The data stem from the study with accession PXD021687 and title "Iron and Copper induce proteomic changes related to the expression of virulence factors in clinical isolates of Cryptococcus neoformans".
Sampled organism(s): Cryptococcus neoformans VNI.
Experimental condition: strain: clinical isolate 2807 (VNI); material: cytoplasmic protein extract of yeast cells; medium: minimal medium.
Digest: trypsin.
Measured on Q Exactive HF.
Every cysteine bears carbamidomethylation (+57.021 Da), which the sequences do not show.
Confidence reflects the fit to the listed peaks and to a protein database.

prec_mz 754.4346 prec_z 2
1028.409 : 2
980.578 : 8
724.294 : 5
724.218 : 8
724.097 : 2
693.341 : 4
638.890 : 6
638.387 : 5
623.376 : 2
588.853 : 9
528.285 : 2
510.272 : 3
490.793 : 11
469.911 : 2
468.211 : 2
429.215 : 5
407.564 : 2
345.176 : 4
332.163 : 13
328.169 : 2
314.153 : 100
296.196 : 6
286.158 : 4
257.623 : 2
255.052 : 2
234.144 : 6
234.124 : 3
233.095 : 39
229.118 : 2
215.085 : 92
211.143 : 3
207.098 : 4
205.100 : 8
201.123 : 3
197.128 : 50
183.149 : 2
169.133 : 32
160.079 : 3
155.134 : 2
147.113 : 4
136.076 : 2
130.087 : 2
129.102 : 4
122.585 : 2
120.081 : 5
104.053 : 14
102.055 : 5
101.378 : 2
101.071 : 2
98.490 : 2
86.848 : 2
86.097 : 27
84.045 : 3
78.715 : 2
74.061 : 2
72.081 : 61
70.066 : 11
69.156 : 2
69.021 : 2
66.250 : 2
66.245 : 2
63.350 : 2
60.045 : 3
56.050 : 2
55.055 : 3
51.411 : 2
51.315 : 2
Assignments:
y1	147.11
y2	234.14
y5	623.38
y8	980.58
y8^2	490.79
y10^2	588.85
y11^2	638.39
b2	233.10
b3	332.16
b4	429.22
b5	528.29
y1-H2O	129.10
y1-NH3	130.09
b2-H2O	215.09
b3-H2O	314.15
b5-H2O	510.27
a2	205.10
VP-CO internal	169.13
PL-CO internal	183.15
VP internal	197.13
TV internal	201.12
PL internal	211.14
VPV internal	296.20
S immonium	60.05
P immonium	70.07
V immonium	72.08
T immonium	74.06
L/I immonium	86.10
M immonium	104.05
F immonium	120.08
Y immonium	136.08
y11^2 M+1	638.89
Match: MTVPVPLFYIISK (confident)
Calculated mass: 1506.8520 Da; Error: +1.7 ppm; Share of listed intensity explained: 86%; Backbone bonds with an ion: 7 of 12; Protein's organism: Cryptococcus neoformans; Stretches of unproven order: M1-T2, P6-F8, Y9-I11